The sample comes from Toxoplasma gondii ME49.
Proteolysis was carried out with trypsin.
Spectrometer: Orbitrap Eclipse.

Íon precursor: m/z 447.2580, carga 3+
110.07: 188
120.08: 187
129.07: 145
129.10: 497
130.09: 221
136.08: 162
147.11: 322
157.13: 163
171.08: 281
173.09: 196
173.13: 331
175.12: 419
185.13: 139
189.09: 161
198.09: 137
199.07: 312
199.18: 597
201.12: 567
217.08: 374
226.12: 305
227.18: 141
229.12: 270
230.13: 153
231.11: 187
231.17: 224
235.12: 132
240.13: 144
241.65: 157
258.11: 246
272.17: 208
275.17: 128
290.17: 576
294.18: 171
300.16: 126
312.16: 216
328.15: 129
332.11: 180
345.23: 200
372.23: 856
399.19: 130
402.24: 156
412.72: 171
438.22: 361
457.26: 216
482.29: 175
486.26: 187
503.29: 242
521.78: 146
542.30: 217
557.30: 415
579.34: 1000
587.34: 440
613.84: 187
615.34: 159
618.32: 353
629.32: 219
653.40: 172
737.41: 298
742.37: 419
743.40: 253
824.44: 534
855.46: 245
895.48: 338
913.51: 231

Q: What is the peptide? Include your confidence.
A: {"ILAEGLQKDPQK": "very strong"}

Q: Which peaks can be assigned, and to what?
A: {"y1-H2O+": 129.10, "y1-NH3+": 130.09, "y1+": 147.11, "a2+": 199.18, "b2+": 227.18, "int(AEG)": 258.11, "y2+": 275.17, "int(EGL)": 300.16, "y3+": 372.23, "y8++": 457.26, "y9++": 521.78, "y10++": 557.30, "y11++": 613.84, "y5+": 615.34, "y6+": 743.40, "y8+": 913.51}
Looks chimeric with: TNDLASGTPHVAR, 3+, precursor 446.90. Ions: y1+ 175.12, y3+ 345.23, y5+ 579.34, y7+ 737.41, y8+ 824.44, y9+ 895.48